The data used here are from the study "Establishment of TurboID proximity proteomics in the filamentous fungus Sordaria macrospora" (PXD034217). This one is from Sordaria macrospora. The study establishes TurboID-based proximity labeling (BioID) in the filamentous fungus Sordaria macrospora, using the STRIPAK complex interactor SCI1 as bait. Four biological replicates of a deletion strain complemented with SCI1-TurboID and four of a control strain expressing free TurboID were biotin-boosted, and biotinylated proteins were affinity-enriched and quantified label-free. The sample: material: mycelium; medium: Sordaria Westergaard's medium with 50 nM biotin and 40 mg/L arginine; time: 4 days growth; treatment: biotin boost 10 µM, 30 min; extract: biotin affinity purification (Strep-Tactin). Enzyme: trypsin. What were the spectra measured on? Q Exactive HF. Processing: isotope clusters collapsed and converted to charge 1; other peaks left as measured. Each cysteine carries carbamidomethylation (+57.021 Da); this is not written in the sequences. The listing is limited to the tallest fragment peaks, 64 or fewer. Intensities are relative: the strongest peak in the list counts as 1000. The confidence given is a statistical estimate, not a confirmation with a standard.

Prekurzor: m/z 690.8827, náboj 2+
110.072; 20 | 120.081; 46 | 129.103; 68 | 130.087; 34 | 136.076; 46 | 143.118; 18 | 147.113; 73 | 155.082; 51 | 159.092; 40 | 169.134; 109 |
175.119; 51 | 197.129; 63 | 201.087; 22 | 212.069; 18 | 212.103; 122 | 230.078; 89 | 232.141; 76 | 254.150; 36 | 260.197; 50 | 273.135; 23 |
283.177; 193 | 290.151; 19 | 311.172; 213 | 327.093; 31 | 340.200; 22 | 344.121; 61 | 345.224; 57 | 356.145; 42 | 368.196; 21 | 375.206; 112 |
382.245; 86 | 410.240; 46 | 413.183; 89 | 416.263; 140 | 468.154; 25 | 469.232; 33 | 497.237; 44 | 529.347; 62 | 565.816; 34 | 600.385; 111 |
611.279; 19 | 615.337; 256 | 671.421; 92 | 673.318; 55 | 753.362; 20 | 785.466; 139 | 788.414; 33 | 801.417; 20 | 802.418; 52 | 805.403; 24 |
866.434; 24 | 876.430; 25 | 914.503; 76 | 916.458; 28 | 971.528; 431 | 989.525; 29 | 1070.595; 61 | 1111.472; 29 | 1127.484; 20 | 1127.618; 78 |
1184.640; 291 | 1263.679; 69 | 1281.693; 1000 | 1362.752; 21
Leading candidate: VPGGVGENAAIALGR
Confidence in the match: confident
Other contenders: none
Modified residues: none
Formula: C59H101N19O19
Calculated mass: 1379.7521 Da
Precursor error: -0.9 ppm
Bonds covered: 14 of 14
Protein match: Importin N-terminal domain-containing protein (SMACR_02551, A0A8S8ZGY0)
Taxon: Sordaria macrospora
Order not shown by the fragments: none
Assignments:
* 155.082 = int PG
* 169.134 = a2
* 175.119 = y1
* 197.129 = b2
* 212.103 = int PGG
* 232.141 = y2
* 254.150 = b3
* 283.177 = a4
* 311.172 = b4
* 345.224 = y3
* 368.196 = int PGGVG
* 382.245 = a5
* 410.240 = b5
* 416.263 = y4
* 497.237 = int PGGVGE
* 529.347 = y5
* 600.385 = y6
* 671.421 = y7
* 785.466 = y8
* 914.503 = y9
* 971.528 = y10
* 1070.595 = y11
* 1127.618 = y12
* 1184.640 = y13
* 1263.679 = y14-18
* 1281.693 = y14